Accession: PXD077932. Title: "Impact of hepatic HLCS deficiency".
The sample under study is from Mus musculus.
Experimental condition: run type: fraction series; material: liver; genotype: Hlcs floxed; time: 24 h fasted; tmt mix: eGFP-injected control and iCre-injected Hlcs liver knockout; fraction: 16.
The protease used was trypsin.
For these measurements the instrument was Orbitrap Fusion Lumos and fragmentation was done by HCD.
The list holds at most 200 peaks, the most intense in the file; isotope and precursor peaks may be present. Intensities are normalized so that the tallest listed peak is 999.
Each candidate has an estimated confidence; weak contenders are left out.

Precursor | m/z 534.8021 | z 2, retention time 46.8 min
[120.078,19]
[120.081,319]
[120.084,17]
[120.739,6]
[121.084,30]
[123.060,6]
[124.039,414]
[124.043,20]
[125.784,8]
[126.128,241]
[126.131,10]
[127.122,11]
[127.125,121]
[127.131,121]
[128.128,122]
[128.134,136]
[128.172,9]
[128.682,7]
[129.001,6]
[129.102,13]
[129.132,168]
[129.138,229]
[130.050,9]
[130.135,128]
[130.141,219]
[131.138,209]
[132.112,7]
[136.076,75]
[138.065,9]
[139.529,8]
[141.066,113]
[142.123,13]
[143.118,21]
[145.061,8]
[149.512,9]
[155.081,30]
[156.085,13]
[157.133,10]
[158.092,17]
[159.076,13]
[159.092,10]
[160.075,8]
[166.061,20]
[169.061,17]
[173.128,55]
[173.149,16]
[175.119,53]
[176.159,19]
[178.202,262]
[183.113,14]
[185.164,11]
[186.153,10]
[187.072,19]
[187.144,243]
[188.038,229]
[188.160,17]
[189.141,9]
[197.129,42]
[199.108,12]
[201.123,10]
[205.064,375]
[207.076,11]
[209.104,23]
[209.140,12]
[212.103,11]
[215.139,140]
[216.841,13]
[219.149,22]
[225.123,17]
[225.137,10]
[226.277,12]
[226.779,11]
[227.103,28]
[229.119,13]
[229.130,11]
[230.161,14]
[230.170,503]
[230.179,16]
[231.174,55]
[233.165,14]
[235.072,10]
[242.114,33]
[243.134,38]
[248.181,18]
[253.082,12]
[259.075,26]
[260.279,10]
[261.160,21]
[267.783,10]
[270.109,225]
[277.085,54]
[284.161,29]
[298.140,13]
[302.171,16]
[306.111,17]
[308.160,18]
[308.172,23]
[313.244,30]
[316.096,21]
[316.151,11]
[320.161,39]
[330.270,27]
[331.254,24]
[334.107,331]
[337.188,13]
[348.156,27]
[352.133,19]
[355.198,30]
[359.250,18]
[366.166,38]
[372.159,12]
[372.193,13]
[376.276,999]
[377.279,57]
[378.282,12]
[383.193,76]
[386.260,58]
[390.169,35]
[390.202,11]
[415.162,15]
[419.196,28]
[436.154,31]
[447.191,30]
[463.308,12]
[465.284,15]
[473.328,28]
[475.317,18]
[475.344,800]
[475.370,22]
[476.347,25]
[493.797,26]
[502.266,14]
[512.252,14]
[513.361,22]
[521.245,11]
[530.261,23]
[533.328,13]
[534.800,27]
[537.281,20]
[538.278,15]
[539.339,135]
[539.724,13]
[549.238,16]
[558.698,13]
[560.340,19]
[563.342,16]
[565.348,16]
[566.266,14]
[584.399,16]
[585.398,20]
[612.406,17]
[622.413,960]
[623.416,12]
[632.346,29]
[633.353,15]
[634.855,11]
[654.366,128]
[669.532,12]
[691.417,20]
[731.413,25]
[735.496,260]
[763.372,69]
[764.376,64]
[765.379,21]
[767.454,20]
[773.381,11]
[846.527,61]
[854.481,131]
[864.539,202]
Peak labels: y_1 at 376.276, y_2 at 475.344, y_3 at 622.413, y_4 at 735.496, y_5 at 864.539, b_2 at 205.064, b_3 at 334.107, b_4 at 447.191, y_1-NH3 at 359.250, y_5-H2O at 846.527, b_2-CH4SO at 141.066, b_3-CH4SO at 270.109, b_3-H2O at 316.096, b_4-CH4SO at 383.193, b_5-CH4SO at 530.261, a_3 at 306.111, a_4 at 419.196, precursor++ at 534.800, EL-CO internal at 215.139, EL-H2O internal at 225.123, LF-CO internal at 233.165, EL internal at 243.134, M[Oxidation]E-H2O internal at 259.075, LF internal at 261.160, M[Oxidation]E internal at 277.085, M[Oxidation]EL-H2O internal at 372.159, ELF-H2O internal at 372.193, M[Oxidation]EL internal at 390.169, ELF internal at 390.202, imm F at 120.081, tag ion at 230.170, tag reporter at 126.128, tag reporter at 126.131, tag reporter at 127.122, tag reporter at 127.125, tag reporter at 127.131, tag reporter at 128.128, tag reporter at 128.134, tag reporter at 129.132, tag reporter at 129.138, tag reporter at 130.135, tag reporter at 130.141, tag reporter at 131.138, imm F isotope at 121.084, tag ion isotope at 231.174, y_1 isotope at 377.279, y_1 2nd isotope at 378.282, y_2 isotope at 476.347, y_3 isotope at 623.416
Ranked matches:
1. GM[Oxidation]ELFVK[TMT6plex] | confident, 98%
Chemical formula: C46[13C]4H82N9[15N]O13S | Precursor mass error: +0.8 ppm | Share of listed intensity explained: 68% | From protein: Aminoacylase-1 (Acy1, Q99JW2) | Observed mass: 1067.590 Da